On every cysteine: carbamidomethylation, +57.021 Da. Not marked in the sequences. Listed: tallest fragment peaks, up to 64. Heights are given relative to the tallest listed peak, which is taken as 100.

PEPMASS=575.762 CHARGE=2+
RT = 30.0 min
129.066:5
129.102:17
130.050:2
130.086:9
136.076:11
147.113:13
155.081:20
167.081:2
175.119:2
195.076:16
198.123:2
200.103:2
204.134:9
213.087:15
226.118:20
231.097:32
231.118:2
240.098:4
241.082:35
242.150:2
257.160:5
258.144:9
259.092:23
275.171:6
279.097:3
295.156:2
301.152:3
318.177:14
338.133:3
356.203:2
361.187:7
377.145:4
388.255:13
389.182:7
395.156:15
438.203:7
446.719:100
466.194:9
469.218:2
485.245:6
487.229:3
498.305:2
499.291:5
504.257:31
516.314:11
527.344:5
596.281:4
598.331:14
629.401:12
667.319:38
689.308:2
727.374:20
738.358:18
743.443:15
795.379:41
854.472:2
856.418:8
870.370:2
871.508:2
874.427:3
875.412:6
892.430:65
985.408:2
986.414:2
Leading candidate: EEPGAYWNGK [99%]
Modifications: none
Molecular formula: C52H71N13O17
Theoretical neutral mass: 1149.5091 Da
Cleavages seen: 8 of 9
Organism: Homo sapiens
Precursor neutral mass: 1149.509 Da
Residues the ladder does not order: none
Labelled peaks: y1 = 147.113; y2 = 204.134; y3 = 318.177; y4 = 504.257; y5 = 667.319; y6 = 738.358; y7 = 795.379; y8 = 892.430; y8++ = 446.719; b2 = 259.092; y1-H2O = 129.102; y1-NH3 = 130.086; y3-NH3 = 301.152; y4-NH3 = 487.229; y8-NH3 = 875.412; y8-NH3++ = 438.203; b2-H2O = 241.082; b3-H2O = 338.133; b4-H2O = 395.156; b5-H2O = 466.194; a2 = 231.097; int GA = 129.066; int PG = 155.081; int PGA = 226.118; int PGAY = 389.182; int PGAYWN = 689.308; imm(Y) = 136.076

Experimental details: The sample derives from Homo sapiens. How were the ions fragmented? By HCD.